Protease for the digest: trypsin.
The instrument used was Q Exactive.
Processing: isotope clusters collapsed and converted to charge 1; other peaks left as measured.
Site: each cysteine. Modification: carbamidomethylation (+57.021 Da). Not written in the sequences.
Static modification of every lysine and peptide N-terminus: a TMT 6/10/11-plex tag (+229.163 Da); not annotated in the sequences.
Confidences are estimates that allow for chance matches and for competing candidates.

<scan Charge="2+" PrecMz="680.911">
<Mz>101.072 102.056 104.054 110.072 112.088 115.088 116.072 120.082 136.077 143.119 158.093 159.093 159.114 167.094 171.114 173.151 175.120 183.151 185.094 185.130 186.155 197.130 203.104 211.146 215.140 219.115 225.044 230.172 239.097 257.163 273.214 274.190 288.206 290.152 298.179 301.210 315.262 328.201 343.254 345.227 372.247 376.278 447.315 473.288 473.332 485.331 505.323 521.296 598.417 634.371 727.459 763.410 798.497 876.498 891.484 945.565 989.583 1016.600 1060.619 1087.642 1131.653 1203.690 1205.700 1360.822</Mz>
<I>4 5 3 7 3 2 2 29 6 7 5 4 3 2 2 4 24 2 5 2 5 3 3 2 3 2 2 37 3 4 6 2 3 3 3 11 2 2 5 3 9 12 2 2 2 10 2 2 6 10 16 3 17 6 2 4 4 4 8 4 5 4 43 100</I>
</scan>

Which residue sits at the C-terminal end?
It is arginine (R).

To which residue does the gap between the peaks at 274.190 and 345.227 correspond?
With a residue mass of 71.037, alanine (A) matches the gap of 71.037.

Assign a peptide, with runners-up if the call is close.
* AALLEAFAAVR | very high, 99%

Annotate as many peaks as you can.
102.056 [E immonium], 112.088 [R-NH3 immonium], 120.082 [F immonium], 158.093 [y1-NH3], 175.120 [y1], 230.172 [intact tag], 257.163 [y2-NH3], 273.214 [a1], 274.190 [y2], 290.152 [int(AFA)], 301.210 [b1], 328.201 [y3-NH3], 345.227 [y3], 372.247 [b2], 485.331 [b3], 598.417 [b4], 634.371 [y6], 727.459 [b5], 763.410 [y7], 798.497 [b6], 876.498 [y8], 945.565 [b7], 989.583 [y9], 1016.600 [b8], 1060.619 [y10], 1087.642 [b9], 1360.822 [precursor]

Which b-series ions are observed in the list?
b1, b2, b3, b4, b5, b6, b7, b8 and b9.

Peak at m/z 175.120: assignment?
That's y1 at m/z 175.120, in other words the last residue (R), charge 1+.

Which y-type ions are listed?
y1, y2, y3, y6, y7, y8, y9 and y10.